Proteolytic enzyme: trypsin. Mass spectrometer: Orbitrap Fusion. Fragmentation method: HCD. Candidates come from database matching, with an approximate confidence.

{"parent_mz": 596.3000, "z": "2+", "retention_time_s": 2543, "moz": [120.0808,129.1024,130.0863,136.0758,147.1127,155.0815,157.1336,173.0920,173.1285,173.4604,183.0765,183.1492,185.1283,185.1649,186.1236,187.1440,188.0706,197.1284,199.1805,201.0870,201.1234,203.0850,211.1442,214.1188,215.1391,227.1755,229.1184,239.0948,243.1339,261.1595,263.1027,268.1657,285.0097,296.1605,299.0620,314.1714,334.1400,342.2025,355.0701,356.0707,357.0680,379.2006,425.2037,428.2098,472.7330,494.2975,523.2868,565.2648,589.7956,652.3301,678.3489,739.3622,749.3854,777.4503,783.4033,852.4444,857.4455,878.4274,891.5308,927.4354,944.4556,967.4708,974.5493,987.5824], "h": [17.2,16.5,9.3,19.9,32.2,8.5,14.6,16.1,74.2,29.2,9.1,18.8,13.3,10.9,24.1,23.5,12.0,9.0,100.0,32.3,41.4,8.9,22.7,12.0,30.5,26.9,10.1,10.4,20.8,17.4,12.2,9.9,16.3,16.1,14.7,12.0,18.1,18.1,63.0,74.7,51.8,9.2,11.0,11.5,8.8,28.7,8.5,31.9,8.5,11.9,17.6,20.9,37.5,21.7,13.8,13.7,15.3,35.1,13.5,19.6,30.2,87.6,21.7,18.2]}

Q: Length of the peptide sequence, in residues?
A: The peptide has 11 residues.

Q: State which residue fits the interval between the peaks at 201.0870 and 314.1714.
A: The gap is 113.0844, which matches leucine or isoleucine (L/I), residue mass 113.0841.

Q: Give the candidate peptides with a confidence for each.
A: EAIEAIADTMK
Posterior probability: 0.99

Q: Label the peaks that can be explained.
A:
129.10	y1-H2O
130.09	y1-NH3
147.11	y1
173.09	a2
183.08	b2-H2O
201.09	b2
296.16	b3-H2O
314.17	b3
379.20	y3
425.20	b4-H2O
565.26	y5
678.35	y6
749.39	y7
878.43	y8

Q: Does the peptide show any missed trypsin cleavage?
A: There are none.

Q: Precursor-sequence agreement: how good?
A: The theoretical value, m/z 596.2999, yields a relative error of +0.1 ppm.